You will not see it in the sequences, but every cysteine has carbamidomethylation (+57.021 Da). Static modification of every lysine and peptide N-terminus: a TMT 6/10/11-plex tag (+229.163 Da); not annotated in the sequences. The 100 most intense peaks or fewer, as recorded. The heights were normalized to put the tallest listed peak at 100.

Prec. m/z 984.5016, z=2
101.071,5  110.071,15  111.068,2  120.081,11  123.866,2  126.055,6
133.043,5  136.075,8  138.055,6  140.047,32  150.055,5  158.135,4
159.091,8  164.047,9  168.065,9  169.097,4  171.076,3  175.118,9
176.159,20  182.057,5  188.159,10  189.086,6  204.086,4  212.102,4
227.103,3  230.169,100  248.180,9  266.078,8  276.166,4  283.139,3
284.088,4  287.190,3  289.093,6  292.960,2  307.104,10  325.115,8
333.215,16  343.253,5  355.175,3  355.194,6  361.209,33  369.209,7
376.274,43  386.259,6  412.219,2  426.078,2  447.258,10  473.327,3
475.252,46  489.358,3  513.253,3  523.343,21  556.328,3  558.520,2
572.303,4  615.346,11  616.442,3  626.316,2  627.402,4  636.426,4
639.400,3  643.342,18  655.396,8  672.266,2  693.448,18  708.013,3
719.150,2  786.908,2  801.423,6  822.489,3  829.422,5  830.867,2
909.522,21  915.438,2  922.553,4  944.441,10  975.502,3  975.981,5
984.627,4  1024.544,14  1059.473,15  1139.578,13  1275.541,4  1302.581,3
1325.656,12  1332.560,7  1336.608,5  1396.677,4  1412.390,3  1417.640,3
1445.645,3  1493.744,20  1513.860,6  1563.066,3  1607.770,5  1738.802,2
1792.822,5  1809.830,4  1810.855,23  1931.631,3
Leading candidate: MNPAWDDSEGLFK (confident, 99%)
Elemental formula: C83[13C]8H136N18[15N]2O26S
Error: +1.1 ppm
Protein: Dynamin N-terminal domain-containing protein (NEMVEDRAFT_v1g237989, A7RG14)
Taxon: Nematostella vectensis
Identified fragments:
376.274 y1
523.343 y2
636.426 y3
693.448 y4
822.489 y5
909.522 y6
1024.544 y7
1139.578 y8
1325.656 y9
1396.677 y10
1493.744 y11
1607.770 y12
361.209 b1
475.252 b2
572.303 b3
643.342 b4
829.422 b5
944.441 b6
1059.473 b7
1275.541 b9
1332.560 b10
1445.645 b11
626.316 b4-NH3
333.215 a1
447.258 a2
615.346 a4
801.423 a5
975.502 p-H2O^2
975.981 p-NH3^2
169.097 int(PA)
212.102 int(NP)
283.139 int(NPA)
355.175 int(PAW)
120.081 immonium F
159.091 immonium W
230.169 whole tag

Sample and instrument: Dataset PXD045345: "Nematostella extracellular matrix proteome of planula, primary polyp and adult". This one is from Nematostella vectensis. Sample conditions: material: decellularized mesoglea (extracellular matrix). Peptides were produced with trypsin as the protease. Acquisition instrument: Q Exactive.